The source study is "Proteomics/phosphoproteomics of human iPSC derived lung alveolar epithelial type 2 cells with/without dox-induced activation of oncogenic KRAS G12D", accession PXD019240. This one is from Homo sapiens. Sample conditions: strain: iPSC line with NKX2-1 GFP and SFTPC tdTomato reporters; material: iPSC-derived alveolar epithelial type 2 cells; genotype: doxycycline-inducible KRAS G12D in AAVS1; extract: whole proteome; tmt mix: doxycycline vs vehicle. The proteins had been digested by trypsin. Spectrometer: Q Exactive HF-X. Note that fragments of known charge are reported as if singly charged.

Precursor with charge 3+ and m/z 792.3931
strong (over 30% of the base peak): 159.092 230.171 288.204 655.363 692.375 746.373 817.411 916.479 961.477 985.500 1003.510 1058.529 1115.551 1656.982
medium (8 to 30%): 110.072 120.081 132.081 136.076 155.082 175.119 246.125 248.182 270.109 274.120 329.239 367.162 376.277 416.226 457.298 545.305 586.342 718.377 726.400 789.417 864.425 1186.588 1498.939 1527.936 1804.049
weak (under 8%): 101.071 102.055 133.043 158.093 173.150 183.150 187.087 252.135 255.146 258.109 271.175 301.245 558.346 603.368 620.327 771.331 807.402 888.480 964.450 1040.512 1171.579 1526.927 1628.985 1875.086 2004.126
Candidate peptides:
1. [TMT6plex]-VQEC[Carbamidomethyl]AVSWAGPPGDFGAEIR | firm, 99%
Theoretical neutral mass: 2374.1579 Da | Precursor error: -0.2 ppm | Bond coverage: 17 of 19 | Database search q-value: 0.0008 | Source protein: Membrane-associated guanylate kinase, WW and PDZ domain-containing protein 3 (MAGI3, Q5TCQ9) | Location: 15-34 | Taxon: Homo sapiens | Order taken from the database: G16-E18
Ion assignments:
175.119 → y(1)
288.204 → y(2)
545.305 → y(5)
692.375 → y(6)
807.402 → y(7)
864.425 → y(8)
961.477 → y(9)
1058.529 → y(10)
1115.551 → y(11)
1186.588 → y(12)
329.239 → b(1)
457.298 → b(2)
586.342 → b(3)
746.373 → b(4)
817.411 → b(5)
916.479 → b(6)
1003.510 → b(7)
158.093 → y(1)-NH3
271.175 → y(2)-NH3
1040.512 → y(10)-H2O
985.500 → b(7)-H2O
1171.579 → b(8)-H2O
301.245 → a(1)
558.346 → a(3)
718.377 → a(4)
789.417 → a(5)
888.480 → a(6)
155.082 → int GP
246.125 → int SW-CO
252.135 → int GPP
258.109 → int QE
270.109 → int PGD
274.120 → int SW
367.162 → int PPGD
101.071 → imm. Q
102.055 → imm. E
120.081 → imm. F
133.043 → imm. C(cam)
159.092 → imm. W
230.171 → whole tag